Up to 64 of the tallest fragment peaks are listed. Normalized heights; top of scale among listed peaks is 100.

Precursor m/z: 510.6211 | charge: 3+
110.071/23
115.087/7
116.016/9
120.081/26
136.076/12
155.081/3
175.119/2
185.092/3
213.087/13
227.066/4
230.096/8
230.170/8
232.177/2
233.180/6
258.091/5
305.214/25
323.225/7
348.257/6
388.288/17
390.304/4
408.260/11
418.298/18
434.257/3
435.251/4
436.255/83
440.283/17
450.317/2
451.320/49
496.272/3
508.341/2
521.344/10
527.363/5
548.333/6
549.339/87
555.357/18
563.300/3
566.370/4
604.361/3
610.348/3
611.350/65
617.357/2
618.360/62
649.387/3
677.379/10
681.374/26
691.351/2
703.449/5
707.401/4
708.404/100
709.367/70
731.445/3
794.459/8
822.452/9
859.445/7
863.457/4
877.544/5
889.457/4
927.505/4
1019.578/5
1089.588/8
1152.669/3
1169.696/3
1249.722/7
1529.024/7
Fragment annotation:
* 708.404 = y3
* 549.339 = b2
* 436.255 = b1
* 709.367 = b3
* 611.350 = y2
* 451.320 = y1
* 681.374 = a3
* 305.214 = tag ion
* 408.260 = a1
* 521.344 = a2
* 822.452 = b4
* 230.096 = int. PC(cam)-CO
* 794.459 = a4
* 258.091 = int. PC(cam)
Peptide call: (tmtpro)-MIC(cam)LPC(cam)K(tmtpro)
How sure: 99%
Modified residues: a TMTpro tag on the N-terminus, carbamidomethylation on C3, carbamidomethylation on C6 and a TMTpro tag on K7; Bond coverage: 6 of 6; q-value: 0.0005

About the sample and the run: The sample was obtained from Rattus norvegicus. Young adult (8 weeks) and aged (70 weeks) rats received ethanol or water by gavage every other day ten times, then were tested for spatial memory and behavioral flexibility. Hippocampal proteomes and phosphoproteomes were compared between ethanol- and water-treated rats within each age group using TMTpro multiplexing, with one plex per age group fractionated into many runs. Protease for the digest: trypsin. Instrument of acquisition: Q Exactive HF.